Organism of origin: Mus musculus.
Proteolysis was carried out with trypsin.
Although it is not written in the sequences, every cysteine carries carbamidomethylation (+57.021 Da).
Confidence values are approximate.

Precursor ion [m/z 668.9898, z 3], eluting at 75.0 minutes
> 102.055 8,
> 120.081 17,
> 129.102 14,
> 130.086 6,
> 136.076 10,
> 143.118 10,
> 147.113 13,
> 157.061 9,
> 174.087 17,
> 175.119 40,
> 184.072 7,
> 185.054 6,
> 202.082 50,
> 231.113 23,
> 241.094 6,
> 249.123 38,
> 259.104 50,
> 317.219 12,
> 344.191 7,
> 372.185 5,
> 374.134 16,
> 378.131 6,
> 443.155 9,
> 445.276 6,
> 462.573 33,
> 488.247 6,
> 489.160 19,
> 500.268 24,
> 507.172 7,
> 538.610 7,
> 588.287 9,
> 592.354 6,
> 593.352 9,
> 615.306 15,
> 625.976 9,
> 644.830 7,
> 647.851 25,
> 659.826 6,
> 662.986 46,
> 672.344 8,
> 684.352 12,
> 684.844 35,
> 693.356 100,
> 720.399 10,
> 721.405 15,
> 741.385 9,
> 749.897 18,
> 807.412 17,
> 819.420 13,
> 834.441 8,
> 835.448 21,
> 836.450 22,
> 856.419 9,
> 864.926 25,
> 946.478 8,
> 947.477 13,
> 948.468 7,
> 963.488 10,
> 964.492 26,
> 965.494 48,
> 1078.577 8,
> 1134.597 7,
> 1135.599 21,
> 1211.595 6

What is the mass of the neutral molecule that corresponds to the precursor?
Mass (neutral) 2003.948 Da, computed as (m/z − 1.00728) × 3.

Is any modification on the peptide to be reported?
The answer is no.

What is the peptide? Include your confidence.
{"EFDDLPLAEQREACRR": "almost certain"}

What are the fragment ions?
693.356: y11++, 259.104: b2-H2O+, 662.986: parent-H2O+++, 175.119: y1+, 249.123: a2+, 684.844: y11-NH3++, 864.926: y14++, 489.160: b4-H2O+, 749.897: y12++, 120.081: imm(F), 807.412: y13++, 374.134: b3-H2O+, 684.352: y11-H2O++, 588.287: y9++, 741.385: y12-NH3++, 856.419: y14-NH3++, 625.976: y15+++, 102.055: a1+, 644.830: y10++, 538.610: y13+++, 507.172: b4+, 488.247: y7++, 378.131: int(FDD)
Likely interfering peptide: NSGIENGAFQGLK [z=2] - 147.113: y1+, 202.082: b2+, 317.219: y3+, 372.185: b4+, 445.276: y4+, 720.399: y7+, 834.441: y8+, 963.488: y9+